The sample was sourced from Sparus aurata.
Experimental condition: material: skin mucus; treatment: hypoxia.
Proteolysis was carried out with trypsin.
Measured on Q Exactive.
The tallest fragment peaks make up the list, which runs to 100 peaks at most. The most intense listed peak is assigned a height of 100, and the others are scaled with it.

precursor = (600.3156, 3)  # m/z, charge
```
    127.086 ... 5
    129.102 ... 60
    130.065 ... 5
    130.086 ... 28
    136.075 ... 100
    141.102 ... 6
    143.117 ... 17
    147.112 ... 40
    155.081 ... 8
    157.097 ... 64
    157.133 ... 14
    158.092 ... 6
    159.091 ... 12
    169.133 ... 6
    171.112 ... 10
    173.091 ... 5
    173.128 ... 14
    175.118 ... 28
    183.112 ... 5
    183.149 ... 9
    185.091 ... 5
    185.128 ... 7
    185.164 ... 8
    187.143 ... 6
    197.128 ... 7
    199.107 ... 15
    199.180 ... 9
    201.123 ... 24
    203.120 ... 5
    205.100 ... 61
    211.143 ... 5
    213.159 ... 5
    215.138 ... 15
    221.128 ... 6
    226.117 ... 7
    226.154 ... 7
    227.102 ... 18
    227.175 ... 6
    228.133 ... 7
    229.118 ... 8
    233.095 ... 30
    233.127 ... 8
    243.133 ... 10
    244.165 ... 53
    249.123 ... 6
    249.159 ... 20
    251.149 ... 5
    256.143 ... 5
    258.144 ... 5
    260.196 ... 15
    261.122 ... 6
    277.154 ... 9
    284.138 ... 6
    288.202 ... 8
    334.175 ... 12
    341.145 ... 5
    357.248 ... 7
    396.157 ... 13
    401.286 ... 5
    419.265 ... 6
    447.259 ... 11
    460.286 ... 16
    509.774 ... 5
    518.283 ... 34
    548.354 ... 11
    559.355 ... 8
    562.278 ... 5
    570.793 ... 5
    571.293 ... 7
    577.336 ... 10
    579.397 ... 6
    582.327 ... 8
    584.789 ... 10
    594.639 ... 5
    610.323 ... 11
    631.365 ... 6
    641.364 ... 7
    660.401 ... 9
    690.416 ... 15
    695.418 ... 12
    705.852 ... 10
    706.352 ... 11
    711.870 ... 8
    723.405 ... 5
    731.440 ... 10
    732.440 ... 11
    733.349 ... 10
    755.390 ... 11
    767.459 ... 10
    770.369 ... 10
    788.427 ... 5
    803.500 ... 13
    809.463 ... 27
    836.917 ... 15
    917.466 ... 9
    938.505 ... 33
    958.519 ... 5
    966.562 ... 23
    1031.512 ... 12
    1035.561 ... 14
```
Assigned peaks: [(127.086, "b2-NH3^2"), (129.102, "y1-H2O"), (130.086, "y1-NH3"), (147.112, "y1"), (260.196, "y2"), (518.283, "y4"), (584.789, "b9^2"), (594.639, "prec-NH3^3"), (631.365, "y5"), (641.364, "b5"), (705.852, "b11^2"), (706.352, "b11^2 13C"), (770.369, "b12^2"), (788.427, "b6"), (917.466, "b7"), (1031.512, "b8")]
Potential peptides:
1. RLLEEFENHIEELK	high
Chemical formula: C80H127N21O26 | Monoisotopic mass: 1797.9261 Da | Bonds covered: 9 of 13 | Organism: Sparus aurata | Precursor neutral mass: 1797.925 Da
Likely co-fragmented peptide: YPENFFLLR (2+), giving y1 175.118, b2 261.122, y2 288.202, y3 401.286, y4 548.354, y5 695.418, y6 809.463, y7 938.505, y8 1035.561